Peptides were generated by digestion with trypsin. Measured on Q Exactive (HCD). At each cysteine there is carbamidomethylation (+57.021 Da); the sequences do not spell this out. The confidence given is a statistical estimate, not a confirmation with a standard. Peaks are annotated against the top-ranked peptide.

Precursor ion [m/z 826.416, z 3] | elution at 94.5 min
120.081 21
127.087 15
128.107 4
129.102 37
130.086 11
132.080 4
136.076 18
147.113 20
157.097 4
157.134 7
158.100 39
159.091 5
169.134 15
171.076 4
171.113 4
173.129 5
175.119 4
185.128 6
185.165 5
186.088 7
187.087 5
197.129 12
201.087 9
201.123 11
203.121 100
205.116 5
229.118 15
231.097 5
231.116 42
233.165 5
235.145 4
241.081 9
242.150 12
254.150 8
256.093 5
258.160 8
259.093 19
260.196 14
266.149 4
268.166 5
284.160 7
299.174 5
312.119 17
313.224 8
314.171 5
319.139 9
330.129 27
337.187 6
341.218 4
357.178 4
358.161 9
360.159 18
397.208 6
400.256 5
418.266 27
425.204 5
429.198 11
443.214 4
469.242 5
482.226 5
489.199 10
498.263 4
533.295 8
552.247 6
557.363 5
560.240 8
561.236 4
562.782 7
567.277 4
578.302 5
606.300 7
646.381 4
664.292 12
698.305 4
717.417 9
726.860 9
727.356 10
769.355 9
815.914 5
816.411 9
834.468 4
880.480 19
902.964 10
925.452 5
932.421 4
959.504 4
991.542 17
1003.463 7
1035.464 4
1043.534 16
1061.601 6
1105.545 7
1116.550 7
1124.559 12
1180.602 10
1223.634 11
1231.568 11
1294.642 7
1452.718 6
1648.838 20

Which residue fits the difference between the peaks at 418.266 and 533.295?
Observed 115.029, residue mass 115.027, matched to aspartate (D).

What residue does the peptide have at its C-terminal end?
K (lysine).

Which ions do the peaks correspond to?
y1 at 147.113 | y2 at 260.196 | y4 at 418.266 | y5 at 533.295 | y6 at 646.381 | y7 at 717.417 | y8 at 880.480 | y9 at 1043.534 | y10 at 1180.602 | y11 at 1294.642 | y13 at 1452.718 | y13++ at 726.860 | y15 at 1648.838 | y17++ at 902.964 | y18++ at 959.504 | b2 at 231.116 | b3 at 360.159 | b4 at 489.199 | b5 at 560.240 | y1-H2O at 129.102 | y1-NH3 at 130.086 | y4-H2O at 400.256 | y4-NH3++ at 201.123 | y15-H2O++ at 815.914 | y15-NH3++ at 816.411 | a2 at 203.121 | GV internal at 157.097 | AI-CO internal at 157.134 | VP-CO internal at 169.134 | IG internal at 171.113 | AI internal at 185.128 | AN internal at 186.088 | VP internal at 197.129 | EA internal at 201.087 | VE internal at 229.118 | EE-CO internal at 231.097 | EE-H2O internal at 241.081 | AIG internal at 242.150 | GVP internal at 254.150 | EE internal at 259.093 | PVS-H2O internal at 266.149 | PVS internal at 284.160 | EEA-H2O internal at 312.119 | EAI internal at 314.171 | EEA internal at 330.129 | AIGV internal at 341.218 | AIDG internal at 357.178 | VEE internal at 358.161 | VEEA internal at 429.198 | EEAI internal at 443.214 | PVSAN internal at 469.242 | PVSANH internal at 606.300 | immonium Y at 136.076 | y13++ iso1 at 727.356

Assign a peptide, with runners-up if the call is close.
MVEEAIGVPVSANHYYAIDGTIK, probability 99%

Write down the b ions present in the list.
b2, b3, b4 and b5.

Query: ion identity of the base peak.
mz=203.121; ion=a2; description=the first 2 residues (MV), charge 1+, minus CO